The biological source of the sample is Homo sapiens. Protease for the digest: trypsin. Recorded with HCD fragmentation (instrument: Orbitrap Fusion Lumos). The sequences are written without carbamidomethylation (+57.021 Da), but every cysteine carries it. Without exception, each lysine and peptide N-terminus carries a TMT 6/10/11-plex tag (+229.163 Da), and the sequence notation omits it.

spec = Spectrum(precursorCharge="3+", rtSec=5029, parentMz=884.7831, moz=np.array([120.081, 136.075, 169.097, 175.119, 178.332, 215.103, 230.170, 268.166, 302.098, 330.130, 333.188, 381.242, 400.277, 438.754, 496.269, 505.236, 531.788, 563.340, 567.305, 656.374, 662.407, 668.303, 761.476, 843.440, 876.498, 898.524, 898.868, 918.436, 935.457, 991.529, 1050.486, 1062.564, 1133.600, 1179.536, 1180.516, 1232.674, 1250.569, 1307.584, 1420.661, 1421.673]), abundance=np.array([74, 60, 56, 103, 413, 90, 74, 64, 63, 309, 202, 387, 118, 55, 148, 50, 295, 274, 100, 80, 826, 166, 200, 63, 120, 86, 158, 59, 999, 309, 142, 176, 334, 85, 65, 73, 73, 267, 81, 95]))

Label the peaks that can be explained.
175.12 y_1; 333.19 y_3; 505.24 y_5; 668.30 y_6; 935.46 y_9; 1050.49 y_10; 1179.54 y_11; 1250.57 y_12; 1307.58 y_13; 1420.66 y_14; 400.28 b_2; 563.34 b_3; 662.41 b_4; 761.48 b_5; 876.50 b_6; 991.53 b_7; 1062.56 b_8; 1133.60 b_9; 1232.67 b_10; 918.44 y_9-NH3; 169.10 internal-PA; 215.10 internal-VD; 268.17 internal-PAV; 302.10 internal-DDA; 330.13 internal-VDD; 136.08 Y immonium; 230.17 cleaved tag; 1421.67 y_14 13C

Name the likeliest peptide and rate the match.
AVYVVDDAAVLGAEDPAVYGDSAR (confidence 0.99)

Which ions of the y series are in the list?
y1, y3, y5, y6, y9, y10, y11, y12, y13 and y14.

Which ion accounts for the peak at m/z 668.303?
The peak at m/z 668.303 belongs to y_6, i.e. the last 6 residues (YGDSAR), charge 1+.

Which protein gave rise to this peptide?
Protein KTI12 homolog (KTI12, Q96EK9), residues 31 to 54.